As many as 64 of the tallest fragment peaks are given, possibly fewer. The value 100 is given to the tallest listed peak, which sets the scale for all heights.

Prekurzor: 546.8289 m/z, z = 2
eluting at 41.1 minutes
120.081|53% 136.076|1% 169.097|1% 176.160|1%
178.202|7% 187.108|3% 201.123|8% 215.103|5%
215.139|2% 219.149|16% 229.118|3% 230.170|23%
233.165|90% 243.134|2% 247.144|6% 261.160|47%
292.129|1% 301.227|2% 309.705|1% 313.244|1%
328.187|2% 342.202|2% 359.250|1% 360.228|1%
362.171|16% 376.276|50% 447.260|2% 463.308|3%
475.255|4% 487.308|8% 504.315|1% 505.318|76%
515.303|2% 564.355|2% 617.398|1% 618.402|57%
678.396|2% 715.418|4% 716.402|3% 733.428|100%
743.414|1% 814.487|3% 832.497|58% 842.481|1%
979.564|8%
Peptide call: IFVDIEK[TMT6plex]
Match probability: 99%
Monoisotopic mass: 1091.6430 Da; Precursor mass error: +0.3 ppm; Backbone bonds with an ion: 6 of 6; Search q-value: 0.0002; Protein's organism: Mus musculus
Matched peaks: 733.428 -> y4 | 233.165 -> a2 | 505.318 -> y2 | 832.497 -> y5 | 618.402 -> y3 | 120.081 -> F immonium | 376.276 -> y1 | 261.160 -> b2 | 230.170 -> tag ion | 219.149 -> int(FV-CO) | 362.171 -> int(FVD) | 487.308 -> y2-H2O | 201.123 -> int(DI-CO) | 979.564 -> y6 | 247.144 -> int(FV) | 215.103 -> int(VD) | 715.418 -> y4-H2O | 475.255 -> b4 | 187.108 -> int(VD-CO) | 814.487 -> y5-H2O | 229.118 -> int(DI) | 716.402 -> y4-NH3 | 447.260 -> a4 | 243.134 -> int(IE) | 328.187 -> int(VDI) | 215.139 -> int(IE-CO) | 360.228 -> b3 | 359.250 -> y1-NH3

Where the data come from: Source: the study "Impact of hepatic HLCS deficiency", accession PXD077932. Taxonomy: Mus musculus. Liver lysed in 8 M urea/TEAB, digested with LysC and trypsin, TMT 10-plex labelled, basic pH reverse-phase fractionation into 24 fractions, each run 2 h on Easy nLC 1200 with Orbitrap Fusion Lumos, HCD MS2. Recorded for this sample: run type: fraction series; material: liver; genotype: Hlcs floxed; time: 24 h fasted; tmt mix: eGFP-injected control and iCre-injected Hlcs liver knockout; fraction: 2. The protein sample was treated with trypsin for digestion. Spectra from Orbitrap Fusion Lumos, fragmentation method HCD.